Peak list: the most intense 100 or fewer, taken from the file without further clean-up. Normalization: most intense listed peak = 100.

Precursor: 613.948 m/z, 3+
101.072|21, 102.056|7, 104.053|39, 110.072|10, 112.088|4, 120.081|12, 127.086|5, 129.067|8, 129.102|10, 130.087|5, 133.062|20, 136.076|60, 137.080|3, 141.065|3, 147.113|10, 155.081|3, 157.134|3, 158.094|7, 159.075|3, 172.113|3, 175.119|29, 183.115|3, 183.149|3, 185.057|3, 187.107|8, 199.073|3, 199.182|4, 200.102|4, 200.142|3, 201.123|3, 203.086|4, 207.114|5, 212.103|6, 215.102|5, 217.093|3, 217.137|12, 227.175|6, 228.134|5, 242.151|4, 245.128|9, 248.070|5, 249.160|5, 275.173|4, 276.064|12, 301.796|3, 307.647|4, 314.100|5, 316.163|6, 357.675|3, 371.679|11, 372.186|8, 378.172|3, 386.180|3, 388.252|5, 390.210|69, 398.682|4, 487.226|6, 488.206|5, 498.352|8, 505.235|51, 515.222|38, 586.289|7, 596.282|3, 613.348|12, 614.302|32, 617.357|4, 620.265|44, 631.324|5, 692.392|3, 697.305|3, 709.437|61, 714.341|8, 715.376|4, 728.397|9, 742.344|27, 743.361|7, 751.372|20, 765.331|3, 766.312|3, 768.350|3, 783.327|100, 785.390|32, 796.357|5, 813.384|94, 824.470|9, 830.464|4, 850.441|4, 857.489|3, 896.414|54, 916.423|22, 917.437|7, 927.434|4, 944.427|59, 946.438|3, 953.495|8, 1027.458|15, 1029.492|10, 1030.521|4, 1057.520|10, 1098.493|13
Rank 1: NRDEVQAMIYDDGASR
Estimated probability: 0.99
PTMs: none | Monoisotopic mass: 1838.8217 Da | Explained intensity: 65% | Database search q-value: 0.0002 | Species: Rattus norvegicus
Marked peaks: Imm-Q = 101.072, Imm-E = 102.056, Imm-M = 104.053, Imm-R-NH3 = 112.088, int GA = 129.067, Imm-Y = 136.076, Imm-Y iso1 = 137.080, int AS-H2O = 141.065, y1-NH3 = 158.094, int AS = 159.075, y1 = 175.119, int QA = 200.102, int VQ-CO = 200.142, int AM = 203.086, int VQ = 228.134, y2-NH3 = 245.128, b5++ = 307.647, y3-NH3 = 316.163, b6++ = 371.679, b3 = 386.180, y4 = 390.210, b7-NH3++ = 398.682, y5-H2O = 487.226, y5-NH3 = 488.206, y5 = 505.235, b4 = 515.222, b5-H2O = 596.282, y6 = 620.265, b6 = 742.344, y7-NH3 = 766.312, y7 = 783.327, a7 = 785.390, b7-NH3 = 796.357, b7 = 813.384, y8 = 896.414, b8 = 944.427, y9 = 1027.458, b9 = 1057.520, y10 = 1098.493

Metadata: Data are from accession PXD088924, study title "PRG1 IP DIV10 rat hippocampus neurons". The sample was obtained from Rattus norvegicus. Experimental condition: material: primary hippocampal neurons, immunoprecipitate; time: 10 days in vitro. The proteins were cleaved with trypsin. Run on Q Exactive HF-X. The software merged each recognised isotope cluster into one peak at charge 1.